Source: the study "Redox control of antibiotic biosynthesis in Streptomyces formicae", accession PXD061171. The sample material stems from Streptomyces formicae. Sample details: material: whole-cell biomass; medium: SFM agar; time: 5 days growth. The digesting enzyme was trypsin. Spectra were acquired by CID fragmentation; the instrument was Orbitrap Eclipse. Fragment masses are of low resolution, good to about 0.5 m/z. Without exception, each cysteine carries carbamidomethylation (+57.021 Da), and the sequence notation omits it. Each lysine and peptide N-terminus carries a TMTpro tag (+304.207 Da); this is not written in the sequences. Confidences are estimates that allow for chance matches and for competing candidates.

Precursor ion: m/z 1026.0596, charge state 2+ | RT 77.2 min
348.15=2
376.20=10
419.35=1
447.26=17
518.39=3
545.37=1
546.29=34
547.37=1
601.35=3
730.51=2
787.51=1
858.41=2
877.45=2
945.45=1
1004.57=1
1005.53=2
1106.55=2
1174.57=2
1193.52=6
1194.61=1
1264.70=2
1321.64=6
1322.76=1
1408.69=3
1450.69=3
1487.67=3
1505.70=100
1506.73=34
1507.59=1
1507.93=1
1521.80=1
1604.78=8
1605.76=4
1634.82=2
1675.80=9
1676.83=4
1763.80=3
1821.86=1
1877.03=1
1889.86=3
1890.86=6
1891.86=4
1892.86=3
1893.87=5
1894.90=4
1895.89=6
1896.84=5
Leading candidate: AAVPSGASTGAFEAIELR [confident]
PTMs: only the fixed ones | Calculated mass: 2050.1020 Da | Precursor error: +1.3 ppm | Share of listed intensity explained: 82% | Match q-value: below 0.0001 | From protein: Enolase (eno, A0ABY3WSE9) | Protein's organism: Streptomyces formicae | Precursor neutral mass: 2050.105 Da | Order not fixed by the main ion series: S5-A7, G10-A11, F12-E13
Fragment ions:
mz,ion
348.15,a1
376.20,b1
447.26,b2
518.39,a3
546.29,b3
547.37,b3 13C
601.35,y5
858.41,b7
877.45,y7
945.45,b8
1005.53,y9
1174.57,b11
1193.52,y11
1194.61,y11 13C
1408.69,y14
1450.69,b13
1487.67,y15-H2O
1505.70,y15
1506.73,y15 13C
1521.80,b14
1604.78,y16
1605.76,y16 13C
1634.82,b15
1675.80,y17
1676.83,y17 13C
1763.80,b16
1877.03,b17